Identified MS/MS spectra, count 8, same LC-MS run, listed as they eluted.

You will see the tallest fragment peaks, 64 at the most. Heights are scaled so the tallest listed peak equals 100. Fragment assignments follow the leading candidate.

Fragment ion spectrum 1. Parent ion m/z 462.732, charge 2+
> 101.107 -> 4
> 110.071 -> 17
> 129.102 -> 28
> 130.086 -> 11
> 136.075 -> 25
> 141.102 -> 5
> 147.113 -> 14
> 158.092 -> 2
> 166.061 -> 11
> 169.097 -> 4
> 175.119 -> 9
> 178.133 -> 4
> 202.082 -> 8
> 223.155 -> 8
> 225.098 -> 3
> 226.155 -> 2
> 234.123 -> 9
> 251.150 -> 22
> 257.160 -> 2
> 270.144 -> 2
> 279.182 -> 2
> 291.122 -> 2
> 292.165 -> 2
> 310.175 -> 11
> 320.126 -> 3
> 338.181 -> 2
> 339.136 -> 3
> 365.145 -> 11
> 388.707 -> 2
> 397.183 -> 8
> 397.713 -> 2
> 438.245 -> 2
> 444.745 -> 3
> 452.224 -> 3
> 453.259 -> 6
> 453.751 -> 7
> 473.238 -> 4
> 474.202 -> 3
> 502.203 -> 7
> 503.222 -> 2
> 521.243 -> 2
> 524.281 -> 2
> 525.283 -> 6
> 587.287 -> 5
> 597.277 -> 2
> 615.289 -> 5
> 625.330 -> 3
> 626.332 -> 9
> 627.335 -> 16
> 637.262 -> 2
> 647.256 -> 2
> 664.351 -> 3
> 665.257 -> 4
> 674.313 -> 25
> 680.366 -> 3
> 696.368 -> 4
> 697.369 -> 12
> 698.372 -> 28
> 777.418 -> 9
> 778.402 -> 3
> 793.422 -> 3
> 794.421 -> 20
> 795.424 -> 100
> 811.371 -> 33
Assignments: y1 at 147.113, y2 at 310.175, y3 at 473.238, y4 at 587.287, y5 at 674.313, y6 at 811.371, b2 at 251.150, b3 at 338.181, b4 at 452.224, b5 at 615.289, y1-H2O at 129.102, y1-NH3 at 130.086, y2-H2O at 292.165, y6-H2O++ at 397.183, b5-H2O at 597.277, a2 at 223.155, int. SNY at 365.145, int. HSNY at 502.203, immonium K at 101.107, immonium H at 110.071, immonium Y at 136.075
Top candidate: LHSNYYK
ID confidence: near certain, 99%
Stretches of unproven order: none

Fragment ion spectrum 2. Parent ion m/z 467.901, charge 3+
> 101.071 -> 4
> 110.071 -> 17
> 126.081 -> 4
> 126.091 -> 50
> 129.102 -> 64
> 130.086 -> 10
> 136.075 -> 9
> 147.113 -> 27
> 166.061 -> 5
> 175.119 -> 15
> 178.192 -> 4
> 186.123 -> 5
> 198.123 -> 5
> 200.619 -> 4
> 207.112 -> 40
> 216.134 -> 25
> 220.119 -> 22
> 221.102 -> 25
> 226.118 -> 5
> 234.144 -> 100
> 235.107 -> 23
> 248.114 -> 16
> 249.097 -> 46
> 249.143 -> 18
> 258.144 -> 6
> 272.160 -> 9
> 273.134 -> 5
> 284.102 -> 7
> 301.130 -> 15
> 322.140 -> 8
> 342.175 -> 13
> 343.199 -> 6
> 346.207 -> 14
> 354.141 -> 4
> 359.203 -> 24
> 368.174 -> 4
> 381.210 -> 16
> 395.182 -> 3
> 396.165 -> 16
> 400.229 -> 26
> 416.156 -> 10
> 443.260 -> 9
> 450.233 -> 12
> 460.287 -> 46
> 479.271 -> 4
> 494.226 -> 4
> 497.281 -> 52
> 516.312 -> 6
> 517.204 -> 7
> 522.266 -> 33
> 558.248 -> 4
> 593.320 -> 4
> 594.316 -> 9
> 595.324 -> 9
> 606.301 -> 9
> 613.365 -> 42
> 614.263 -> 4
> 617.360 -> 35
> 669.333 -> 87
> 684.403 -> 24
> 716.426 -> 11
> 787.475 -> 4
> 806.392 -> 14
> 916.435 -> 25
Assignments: y1 at 175.119, y4 at 400.229, y4++ at 200.619, y5 at 497.281, y5++ at 249.143, b2 at 301.130, b3 at 416.156, b4 at 517.204, b5 at 614.263, a2 at 273.134, immonium H at 110.071, immonium Y at 136.075
Top candidate: YHDTPYKPPAGR
ID confidence: near certain, 99%
Stretches of unproven order: Y1-H2, Y6-K7, P9-G11

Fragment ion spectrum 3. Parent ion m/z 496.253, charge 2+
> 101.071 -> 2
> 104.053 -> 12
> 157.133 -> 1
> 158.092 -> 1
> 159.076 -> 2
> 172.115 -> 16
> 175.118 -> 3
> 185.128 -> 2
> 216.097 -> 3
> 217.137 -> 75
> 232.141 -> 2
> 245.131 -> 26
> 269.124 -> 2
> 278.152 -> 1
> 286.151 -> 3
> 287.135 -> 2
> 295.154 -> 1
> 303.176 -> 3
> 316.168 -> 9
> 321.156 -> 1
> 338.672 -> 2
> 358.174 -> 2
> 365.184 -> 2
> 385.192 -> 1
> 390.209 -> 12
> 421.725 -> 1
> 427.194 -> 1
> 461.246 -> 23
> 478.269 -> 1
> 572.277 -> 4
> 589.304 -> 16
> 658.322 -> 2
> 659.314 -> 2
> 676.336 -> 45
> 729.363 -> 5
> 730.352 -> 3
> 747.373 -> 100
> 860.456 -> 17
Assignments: y1 at 175.118, y2 at 232.141, y3 at 303.176, y4 at 390.209, y5 at 461.246, y6 at 589.304, y6++ at 295.154, y7 at 676.336, y7++ at 338.672, y8 at 747.373, y9 at 860.456, b2 at 245.131, b3 at 316.168, y1-NH3 at 158.092, y3-NH3 at 286.151, y6-NH3 at 572.277, y7-H2O at 658.322, y7-NH3 at 659.314, y8-H2O at 729.363, y8-NH3 at 730.352, y8-H2O++ at 365.184, y9-H2O++ at 421.725, b4-H2O at 385.192, a2 at 217.137, int. LA-CO at 157.133, int. AS at 159.076, int. LA at 185.128, int. SQ at 216.097, int. ASQ-H2O at 269.124, int. ASQ at 287.135, int. ASQA at 358.174, immonium Q at 101.071, immonium M at 104.053
Top candidate: MLASQASAGR
ID confidence: near certain, 99%
Stretches of unproven order: none

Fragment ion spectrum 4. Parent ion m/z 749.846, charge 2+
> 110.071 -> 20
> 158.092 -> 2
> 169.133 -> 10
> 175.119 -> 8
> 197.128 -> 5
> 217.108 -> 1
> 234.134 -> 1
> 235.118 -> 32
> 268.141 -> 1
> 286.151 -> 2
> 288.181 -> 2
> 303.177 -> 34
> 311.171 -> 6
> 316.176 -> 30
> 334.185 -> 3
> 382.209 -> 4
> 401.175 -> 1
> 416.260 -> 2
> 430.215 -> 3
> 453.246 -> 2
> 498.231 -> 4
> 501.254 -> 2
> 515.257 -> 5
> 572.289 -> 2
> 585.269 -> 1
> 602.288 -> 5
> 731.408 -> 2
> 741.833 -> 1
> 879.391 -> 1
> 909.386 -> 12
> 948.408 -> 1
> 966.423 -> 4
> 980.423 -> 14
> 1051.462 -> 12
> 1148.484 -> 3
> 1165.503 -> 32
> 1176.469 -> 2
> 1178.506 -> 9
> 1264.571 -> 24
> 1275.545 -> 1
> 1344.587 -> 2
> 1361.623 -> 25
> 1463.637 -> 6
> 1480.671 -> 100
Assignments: y1 at 175.119, y3 at 303.177, y5 at 515.257, y6 at 602.288, y8 at 909.386, y9 at 980.423, y10 at 1051.462, y11 at 1165.503, y12 at 1264.571, y13 at 1361.623, b2 at 235.118, b3 at 334.185, y1-NH3 at 158.092, y3-NH3 at 286.151, y4-NH3 at 401.175, y5-NH3 at 498.231, y11-NH3 at 1148.484, y13-NH3 at 1344.587, b2-H2O at 217.108, b3-H2O at 316.176, b4-H2O at 430.215, b5-H2O at 501.254, b6-H2O at 572.289, b8-H2O at 879.391, b9-H2O at 966.423, b11-H2O at 1178.506, int. PV-CO at 169.133, int. PV at 197.128, int. PVN at 311.171, int. PVNA at 382.209, int. PVNAA at 453.246, immonium H at 110.071
Top candidate: HPVNAAC(cam)FSPDGAR
ID confidence: near certain, 99%
Stretches of unproven order: C7-F8, P10-D11, G12-A13

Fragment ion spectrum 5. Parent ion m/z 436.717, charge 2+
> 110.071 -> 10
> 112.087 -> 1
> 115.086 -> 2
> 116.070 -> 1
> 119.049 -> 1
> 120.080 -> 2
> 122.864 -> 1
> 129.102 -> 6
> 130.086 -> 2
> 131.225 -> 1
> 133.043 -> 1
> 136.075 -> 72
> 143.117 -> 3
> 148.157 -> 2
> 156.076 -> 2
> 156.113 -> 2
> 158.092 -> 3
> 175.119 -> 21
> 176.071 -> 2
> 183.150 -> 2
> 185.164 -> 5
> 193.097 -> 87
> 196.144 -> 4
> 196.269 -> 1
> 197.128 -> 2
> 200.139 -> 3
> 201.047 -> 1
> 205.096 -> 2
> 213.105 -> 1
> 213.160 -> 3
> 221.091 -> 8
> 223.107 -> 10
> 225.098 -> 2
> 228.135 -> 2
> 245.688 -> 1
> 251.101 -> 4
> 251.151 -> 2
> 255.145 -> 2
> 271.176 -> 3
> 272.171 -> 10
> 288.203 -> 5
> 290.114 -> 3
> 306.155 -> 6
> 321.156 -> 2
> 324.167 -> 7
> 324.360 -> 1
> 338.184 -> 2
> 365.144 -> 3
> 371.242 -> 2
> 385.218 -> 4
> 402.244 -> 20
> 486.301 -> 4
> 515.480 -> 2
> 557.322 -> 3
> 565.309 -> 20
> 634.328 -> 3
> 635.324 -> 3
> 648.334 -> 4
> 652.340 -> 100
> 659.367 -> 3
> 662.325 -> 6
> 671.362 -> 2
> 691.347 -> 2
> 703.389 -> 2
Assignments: y1 at 175.119, y2 at 288.203, y3 at 402.244, y4 at 565.309, y5 at 652.340, b2 at 221.091, y1-NH3 at 158.092, y2-NH3 at 271.176, y3-NH3 at 385.218, y5-H2O at 634.328, b3-H2O at 290.114, a2 at 193.097, int. NI-CO at 200.139, int. YS-CO at 223.107, int. NI at 228.135, int. YS at 251.101, int. SYN at 365.144, immonium R-NH3 at 112.087, immonium Y at 136.075
Top candidate: GYSYNIR
ID confidence: near certain, 99%
Stretches of unproven order: G1-Y2

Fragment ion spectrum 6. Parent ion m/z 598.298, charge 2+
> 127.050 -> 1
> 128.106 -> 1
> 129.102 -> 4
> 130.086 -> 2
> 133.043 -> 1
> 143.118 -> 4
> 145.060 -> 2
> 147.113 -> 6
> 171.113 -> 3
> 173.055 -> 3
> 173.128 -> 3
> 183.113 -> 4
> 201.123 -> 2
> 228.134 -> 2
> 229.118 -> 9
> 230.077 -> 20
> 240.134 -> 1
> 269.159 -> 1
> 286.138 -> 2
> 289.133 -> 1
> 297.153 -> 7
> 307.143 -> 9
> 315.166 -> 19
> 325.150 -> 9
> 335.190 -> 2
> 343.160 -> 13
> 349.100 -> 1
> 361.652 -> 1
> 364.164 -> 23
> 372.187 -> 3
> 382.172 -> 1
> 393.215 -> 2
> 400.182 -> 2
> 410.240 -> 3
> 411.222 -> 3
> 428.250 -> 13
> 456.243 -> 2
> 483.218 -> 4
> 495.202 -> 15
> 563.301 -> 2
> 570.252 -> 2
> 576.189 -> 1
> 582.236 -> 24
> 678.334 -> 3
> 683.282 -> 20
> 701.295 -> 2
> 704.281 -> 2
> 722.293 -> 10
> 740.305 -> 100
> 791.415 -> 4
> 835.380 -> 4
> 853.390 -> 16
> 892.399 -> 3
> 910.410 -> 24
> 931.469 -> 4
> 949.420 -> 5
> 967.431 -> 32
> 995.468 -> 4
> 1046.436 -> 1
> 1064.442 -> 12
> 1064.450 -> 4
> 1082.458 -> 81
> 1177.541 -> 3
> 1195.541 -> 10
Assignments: y1 at 147.113, y3 at 335.190, y5 at 563.301, y6 at 678.334, y7 at 791.415, y9 at 995.468, b2 at 201.123, y1-H2O at 129.102, y1-NH3 at 130.086, y9-CH4SO at 931.469, b2-H2O at 183.113, b3-H2O at 240.134, a2 at 173.128
Top candidate: VTGM(ox)IDLDTSK
ID confidence: very likely, 90%
Stretches of unproven order: V1-T2, G3-M4, L7-D8, T9-S10

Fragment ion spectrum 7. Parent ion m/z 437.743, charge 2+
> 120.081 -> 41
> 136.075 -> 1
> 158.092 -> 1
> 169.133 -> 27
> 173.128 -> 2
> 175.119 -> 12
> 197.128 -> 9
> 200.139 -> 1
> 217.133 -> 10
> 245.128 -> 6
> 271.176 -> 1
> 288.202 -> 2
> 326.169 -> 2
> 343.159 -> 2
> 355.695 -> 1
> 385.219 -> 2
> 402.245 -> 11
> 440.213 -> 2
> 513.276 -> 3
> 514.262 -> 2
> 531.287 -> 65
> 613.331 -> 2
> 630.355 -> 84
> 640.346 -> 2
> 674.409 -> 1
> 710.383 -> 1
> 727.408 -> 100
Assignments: y1 at 175.119, y2 at 288.202, y3 at 402.245, y4 at 531.287, y5 at 630.355, y6 at 727.408, b2 at 245.128, y1-NH3 at 158.092, y2-NH3 at 271.176, y3-NH3 at 385.219, y4-H2O at 513.276, y4-NH3 at 514.262, y5-NH3 at 613.331, y6-NH3 at 710.383, y6-NH3++ at 355.695, a2 at 217.133, int. PV-CO at 169.133, int. PV at 197.128, int. PVE at 326.169, int. VEN at 343.159, int. PVEN at 440.213, immonium F at 120.081
Top candidate: FPVENIR
ID confidence: near certain, 99%
Stretches of unproven order: none

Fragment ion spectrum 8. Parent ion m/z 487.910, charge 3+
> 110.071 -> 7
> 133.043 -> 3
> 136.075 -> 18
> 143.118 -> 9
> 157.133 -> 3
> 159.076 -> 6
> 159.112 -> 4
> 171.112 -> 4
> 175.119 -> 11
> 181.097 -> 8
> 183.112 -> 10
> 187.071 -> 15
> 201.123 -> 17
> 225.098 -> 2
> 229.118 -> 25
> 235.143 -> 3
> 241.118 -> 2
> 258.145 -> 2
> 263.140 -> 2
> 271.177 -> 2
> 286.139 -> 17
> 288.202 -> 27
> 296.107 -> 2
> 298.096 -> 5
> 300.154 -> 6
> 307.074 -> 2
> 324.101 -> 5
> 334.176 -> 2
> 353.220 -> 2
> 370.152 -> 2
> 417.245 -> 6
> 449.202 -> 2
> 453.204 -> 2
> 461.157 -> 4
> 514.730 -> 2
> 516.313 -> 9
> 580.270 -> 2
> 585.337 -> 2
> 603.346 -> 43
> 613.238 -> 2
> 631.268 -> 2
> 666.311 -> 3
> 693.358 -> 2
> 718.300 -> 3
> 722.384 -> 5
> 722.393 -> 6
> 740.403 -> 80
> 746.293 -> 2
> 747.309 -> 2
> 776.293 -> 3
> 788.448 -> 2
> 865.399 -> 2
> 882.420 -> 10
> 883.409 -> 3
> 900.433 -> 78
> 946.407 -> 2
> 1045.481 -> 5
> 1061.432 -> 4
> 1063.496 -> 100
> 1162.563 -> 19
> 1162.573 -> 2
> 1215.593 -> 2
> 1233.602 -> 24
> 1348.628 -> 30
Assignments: y1 at 175.119, y2 at 288.202, y3 at 417.245, y4 at 516.313, y5 at 603.346, y6 at 740.403, y7 at 900.433, y8 at 1063.496, y9 at 1162.563, y10 at 1233.602, y11 at 1348.628, b2 at 229.118, b3 at 300.154, b8 at 946.407, b9 at 1045.481, y2-NH3 at 271.177, y5-H2O at 585.337, y6-H2O at 722.393, y7-H2O at 882.420, y7-NH3 at 883.409, y10-H2O at 1215.593, y11-NH3++ at 666.311, a2 at 201.123, int. AV-CO at 143.118, int. DA-CO at 159.076, int. AV at 171.112, int. DA at 187.071, int. HS at 225.098, int. VY-CO at 235.143, int. VY at 263.140, int. DAV at 286.139, int. YC(cam)-CO at 296.107, int. C(cam)H at 298.096, int. YC(cam) at 324.101, int. AVY at 334.176, int. DAVY at 449.202, int. YC(cam)H at 461.157, immonium H at 110.071, immonium C(cam) at 133.043, immonium Y at 136.075
Top candidate: IDAVYC(cam)HSVELR
ID confidence: near certain, 99%
Stretches of unproven order: none

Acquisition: The study provides deep-scale proteomes of cell lines used in SARS-CoV-2 research (Calu-3, Caco-2, ACE2-transfected A549 and Vero E6) and follows proteome changes in Vero E6 cells on viral infection. It also builds spectral libraries for DIA and PRM assays of SARS-CoV-2 proteins. Proteolysis was carried out with trypsin. Instrument = Orbitrap Fusion Lumos.